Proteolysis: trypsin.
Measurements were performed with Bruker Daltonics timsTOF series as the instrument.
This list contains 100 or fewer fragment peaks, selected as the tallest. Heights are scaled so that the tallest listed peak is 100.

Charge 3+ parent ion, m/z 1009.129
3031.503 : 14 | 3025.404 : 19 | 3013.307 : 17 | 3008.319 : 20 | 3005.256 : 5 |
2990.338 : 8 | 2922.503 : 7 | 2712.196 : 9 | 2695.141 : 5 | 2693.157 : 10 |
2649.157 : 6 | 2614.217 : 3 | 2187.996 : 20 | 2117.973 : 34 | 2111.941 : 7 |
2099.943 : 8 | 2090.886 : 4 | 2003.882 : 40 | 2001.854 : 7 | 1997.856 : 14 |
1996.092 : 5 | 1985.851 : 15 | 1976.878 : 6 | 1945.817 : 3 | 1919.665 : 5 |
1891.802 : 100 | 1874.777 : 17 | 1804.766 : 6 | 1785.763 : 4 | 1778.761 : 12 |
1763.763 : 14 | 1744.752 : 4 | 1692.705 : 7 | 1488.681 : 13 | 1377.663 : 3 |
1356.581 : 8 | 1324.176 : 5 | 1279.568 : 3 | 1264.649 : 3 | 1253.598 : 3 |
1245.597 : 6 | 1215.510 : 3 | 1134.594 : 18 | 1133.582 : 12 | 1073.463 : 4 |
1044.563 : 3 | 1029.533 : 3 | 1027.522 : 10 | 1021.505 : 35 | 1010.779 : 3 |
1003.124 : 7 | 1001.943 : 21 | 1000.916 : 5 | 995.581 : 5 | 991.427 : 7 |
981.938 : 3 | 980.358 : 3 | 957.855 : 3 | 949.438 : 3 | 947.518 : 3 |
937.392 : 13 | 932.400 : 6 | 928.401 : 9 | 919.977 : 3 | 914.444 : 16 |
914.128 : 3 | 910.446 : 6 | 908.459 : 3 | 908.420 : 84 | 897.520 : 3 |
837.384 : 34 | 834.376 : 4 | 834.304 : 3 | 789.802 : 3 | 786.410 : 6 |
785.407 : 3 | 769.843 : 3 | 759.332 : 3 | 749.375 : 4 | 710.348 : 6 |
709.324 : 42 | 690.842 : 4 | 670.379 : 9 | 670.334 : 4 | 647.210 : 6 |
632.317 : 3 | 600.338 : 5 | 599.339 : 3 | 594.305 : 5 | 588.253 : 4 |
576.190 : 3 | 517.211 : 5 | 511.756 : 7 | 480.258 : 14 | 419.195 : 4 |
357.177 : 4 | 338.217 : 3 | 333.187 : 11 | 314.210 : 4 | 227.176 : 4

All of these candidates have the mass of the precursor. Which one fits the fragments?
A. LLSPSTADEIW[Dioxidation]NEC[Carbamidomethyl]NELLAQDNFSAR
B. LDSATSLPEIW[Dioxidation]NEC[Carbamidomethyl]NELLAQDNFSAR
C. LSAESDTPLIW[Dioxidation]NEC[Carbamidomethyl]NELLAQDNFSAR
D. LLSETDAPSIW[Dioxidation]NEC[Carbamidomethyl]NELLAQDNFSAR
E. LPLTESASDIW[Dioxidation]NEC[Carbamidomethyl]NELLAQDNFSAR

A
Number of matched b and y ions: 26 for A, 20 for B, 19 for C, 23 for D and 19 for E.

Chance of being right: 0.90
Labelled peaks: 1891.802: b16, 908.420: y8, 709.324: y6, 1021.505: y9, 837.384: y7, 2117.973: b18, 1134.594: y10, 1874.777: b16-17, 914.444: b9, 480.258: y4, 1763.763: y15-17, 1488.681: b13, 333.187: y3, 1027.522: b10, 2693.157: b23, 670.379: b7, 2712.196: y23, 2099.943: b18-18, 1356.581: y23^2, 2111.941: y17, 1003.124: prec-18^3, 991.427: y16-17^2, 1245.597: b11, 594.305: y5, 2695.141: y23-17, 314.210: b3, 357.177: int(NEL), 227.176: b2, 419.195: y7^2, 1744.752: b15-18, 632.317: y11^2, 599.339: b6, 785.407: b8, 1377.663: y12